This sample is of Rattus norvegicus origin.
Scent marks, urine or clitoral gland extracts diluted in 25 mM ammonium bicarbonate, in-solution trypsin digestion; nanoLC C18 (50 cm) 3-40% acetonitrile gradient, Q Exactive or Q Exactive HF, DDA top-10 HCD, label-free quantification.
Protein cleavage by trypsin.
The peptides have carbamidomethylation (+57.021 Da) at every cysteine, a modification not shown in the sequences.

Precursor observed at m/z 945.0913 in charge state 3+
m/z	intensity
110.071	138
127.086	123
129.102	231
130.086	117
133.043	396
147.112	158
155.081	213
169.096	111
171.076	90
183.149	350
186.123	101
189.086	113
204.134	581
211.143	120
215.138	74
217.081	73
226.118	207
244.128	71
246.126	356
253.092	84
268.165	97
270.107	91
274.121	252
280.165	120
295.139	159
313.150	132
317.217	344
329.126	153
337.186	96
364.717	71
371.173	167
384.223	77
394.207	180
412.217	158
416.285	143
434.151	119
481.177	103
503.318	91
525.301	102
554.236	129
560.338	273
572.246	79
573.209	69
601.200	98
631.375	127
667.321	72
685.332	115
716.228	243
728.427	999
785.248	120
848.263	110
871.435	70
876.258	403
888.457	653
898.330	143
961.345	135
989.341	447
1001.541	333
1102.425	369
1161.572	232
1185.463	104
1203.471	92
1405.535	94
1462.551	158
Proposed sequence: SECSHDCILTSDGPLCICPAGSVLGK [99%]
Mods: only the fixed ones
Chemical formula: C115H189N33O42S4
Mass error: -1.1 ppm
Intensity explained: 88%
Backbone bonds with an ion: 20 of 25
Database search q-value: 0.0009
Protein: Pro-epidermal growth factor (Egf, P07522)
Protein's organism: Rattus norvegicus
Measured neutral mass: 2832.252 Da
Order taken from the database: S1-E2, C3-H5, S11-D12, P14-L15
Ion assignments:
110.071 Imm-H
127.086 GP-28 internal
129.102 y1-18
130.086 y1-17
133.043 Imm-C(cam)
147.112 y1
155.081 GP internal
169.096 PA internal
183.149 PL-28 internal
186.123 y2-18
189.086 a2
204.134 y2
211.143 PL internal
215.138 LT internal
217.081 b2
226.118 PAG internal
244.128 GSV internal
246.126 CI-28 internal
253.092 HD internal
268.165 GPL internal
270.107 DGP internal
274.121 CI internal
313.150 PAGS internal
317.217 y3
329.126 CPA internal
364.717 y8^2
371.173 PLC internal
412.217 PAGSV internal
416.285 y4
434.151 CIC internal
503.318 y5
525.301 PAGSVL internal
560.338 y6
573.209 a5
601.200 b5
631.375 y7
716.228 b6
728.427 y8
848.263 a7
871.435 y9-17
876.258 b7
888.457 y9
961.345 a8
989.341 b8
1001.541 y10
1102.425 b9
1161.572 y11
1185.463 b10-18
1203.471 b10
1405.535 b12
1462.551 b13